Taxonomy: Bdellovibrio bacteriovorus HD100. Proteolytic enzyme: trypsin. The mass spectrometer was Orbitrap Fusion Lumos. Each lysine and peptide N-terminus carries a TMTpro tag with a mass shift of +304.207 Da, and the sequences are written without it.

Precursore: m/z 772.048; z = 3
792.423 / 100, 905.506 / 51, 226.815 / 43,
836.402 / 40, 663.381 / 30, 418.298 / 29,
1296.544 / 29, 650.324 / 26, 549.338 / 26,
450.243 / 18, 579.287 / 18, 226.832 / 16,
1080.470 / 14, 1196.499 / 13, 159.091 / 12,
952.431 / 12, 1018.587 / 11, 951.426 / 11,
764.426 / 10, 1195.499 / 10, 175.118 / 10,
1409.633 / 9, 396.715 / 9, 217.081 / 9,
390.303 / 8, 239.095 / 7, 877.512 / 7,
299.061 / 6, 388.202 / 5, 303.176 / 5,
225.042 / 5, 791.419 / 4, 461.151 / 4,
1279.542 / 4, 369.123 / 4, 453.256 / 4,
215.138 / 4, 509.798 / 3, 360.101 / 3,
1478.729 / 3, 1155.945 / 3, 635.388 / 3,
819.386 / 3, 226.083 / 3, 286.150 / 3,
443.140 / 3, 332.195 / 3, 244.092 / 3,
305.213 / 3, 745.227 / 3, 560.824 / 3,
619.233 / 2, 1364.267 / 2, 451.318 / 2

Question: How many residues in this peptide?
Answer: 16 residues.

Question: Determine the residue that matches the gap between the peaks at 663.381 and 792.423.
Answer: The step is 129.042; glutamate (E) has residue mass 129.043 and matches it.

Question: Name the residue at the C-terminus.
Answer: R, arginine.

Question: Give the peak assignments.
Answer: 792.42 = b4, 905.51 = b5, 836.40 = y6, 663.38 = b3, 418.30 = b1, 1296.54 = y10, 650.32 = y5, 549.34 = b2, 450.24 = y3, 579.29 = y4, 1080.47 = y8, 1196.50 = y9 13C, 159.09 = imm(W), 952.43 = y7 13C, 1018.59 = b6, 951.43 = y7, 764.43 = a4, 1195.50 = y9, 175.12 = y1, 1409.63 = y11, 217.08 = internal-TD, 390.30 = a1, 877.51 = a5, 303.18 = y2, 461.15 = internal-TDED, 215.14 = internal-IT, 360.10 = internal-DED, 1478.73 = b10, 635.39 = a3, 226.08 = internal-NE-H2O, 286.15 = y2-NH3, 244.09 = internal-NE, 305.21 = cleaved tag

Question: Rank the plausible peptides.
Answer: IMNELITDEDWAEFQR, very high, 99%

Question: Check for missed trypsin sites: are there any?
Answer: There are none.

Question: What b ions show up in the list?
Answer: b1, b2, b3, b4, b5, b6 and b10.

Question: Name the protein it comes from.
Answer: ATP synthase epsilon chain (atpC, Q6MGM8), residues 106 to 121.

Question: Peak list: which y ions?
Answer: y1, y2, y3, y4, y5, y6, y7, y8, y9, y10 and y11.